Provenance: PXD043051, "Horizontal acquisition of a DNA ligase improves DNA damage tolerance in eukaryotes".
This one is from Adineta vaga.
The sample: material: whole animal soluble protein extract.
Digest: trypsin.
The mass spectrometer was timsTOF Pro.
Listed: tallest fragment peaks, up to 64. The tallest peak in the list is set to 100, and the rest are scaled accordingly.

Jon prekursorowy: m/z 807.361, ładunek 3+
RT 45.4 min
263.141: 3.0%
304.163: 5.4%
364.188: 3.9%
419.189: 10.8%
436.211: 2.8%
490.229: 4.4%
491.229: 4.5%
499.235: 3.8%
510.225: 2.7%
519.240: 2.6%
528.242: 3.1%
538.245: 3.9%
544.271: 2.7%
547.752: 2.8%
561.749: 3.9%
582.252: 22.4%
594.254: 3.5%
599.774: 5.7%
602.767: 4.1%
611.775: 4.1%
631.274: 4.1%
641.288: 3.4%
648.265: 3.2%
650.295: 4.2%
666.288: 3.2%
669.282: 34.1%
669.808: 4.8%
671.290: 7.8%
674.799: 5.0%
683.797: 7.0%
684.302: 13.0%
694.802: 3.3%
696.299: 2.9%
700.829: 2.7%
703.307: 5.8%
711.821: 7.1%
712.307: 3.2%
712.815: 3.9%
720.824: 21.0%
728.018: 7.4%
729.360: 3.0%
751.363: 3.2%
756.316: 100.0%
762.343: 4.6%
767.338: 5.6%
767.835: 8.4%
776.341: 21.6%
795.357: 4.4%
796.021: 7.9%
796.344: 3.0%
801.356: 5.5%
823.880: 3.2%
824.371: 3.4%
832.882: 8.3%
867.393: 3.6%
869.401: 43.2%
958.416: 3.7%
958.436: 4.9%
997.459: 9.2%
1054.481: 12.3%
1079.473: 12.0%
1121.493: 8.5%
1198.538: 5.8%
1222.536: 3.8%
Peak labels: none made
Interpretation: unknown